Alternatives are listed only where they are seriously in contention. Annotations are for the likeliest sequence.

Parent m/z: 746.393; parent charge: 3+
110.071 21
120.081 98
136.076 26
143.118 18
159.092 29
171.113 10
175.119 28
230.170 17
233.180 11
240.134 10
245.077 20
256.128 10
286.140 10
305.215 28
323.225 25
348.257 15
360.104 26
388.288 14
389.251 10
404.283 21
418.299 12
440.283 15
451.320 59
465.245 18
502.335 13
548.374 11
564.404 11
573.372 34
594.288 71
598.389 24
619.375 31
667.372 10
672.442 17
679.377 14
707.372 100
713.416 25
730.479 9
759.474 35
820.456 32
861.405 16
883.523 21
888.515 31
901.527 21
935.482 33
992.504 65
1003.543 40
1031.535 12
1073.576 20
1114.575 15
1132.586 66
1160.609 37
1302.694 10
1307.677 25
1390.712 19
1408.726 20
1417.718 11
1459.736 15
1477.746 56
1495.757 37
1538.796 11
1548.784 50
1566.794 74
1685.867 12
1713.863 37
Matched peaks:
175.12	y_1+ +R
389.25	y_3+ +TL
502.34	y_4+ +L
573.37	y_5+ +A
672.44	y_6+ +V
759.47	y_7+ +S
888.52	y_8+ +E
1003.54	y_9+ +D
1132.59	y_10+ +E
1302.69	y_12+ +GI
1417.72	y_13+ +N(deam)
465.25	b_1+ +(tmtpro)-C(cam)
594.29	b_2+ +E
707.37	b_3+ +L
820.46	b_4+ +I
935.48	b_5+ +N(deam)
992.50	b_6+ +G
1114.58	y_10-H2O+
679.38	a_3+
286.14	internal IN(deam)G
305.22	intact tag
Candidates, best first:
#1 (tmtpro)-C(cam)ELIN(deam)GIEDESVALTLR (99%)
Mods: a TMTpro tag on the N-terminus, carbamidomethylation on C1 and deamidation on N5; Elemental formula: C89[13C]7H162N22[15N]2O34S; Monoisotopic mass: 2236.1582 Da; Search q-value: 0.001; Protein: Hyaluronan and proteoglycan link protein 2 (Hapln2, Q9ESM2); Residues: 129-145; Protein's organism: Rattus norvegicus

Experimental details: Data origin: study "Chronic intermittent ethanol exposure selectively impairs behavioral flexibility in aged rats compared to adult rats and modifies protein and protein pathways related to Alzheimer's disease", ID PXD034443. Taxonomy: Rattus norvegicus. For digestion, trypsin was used. Data acquired on Q Exactive HF.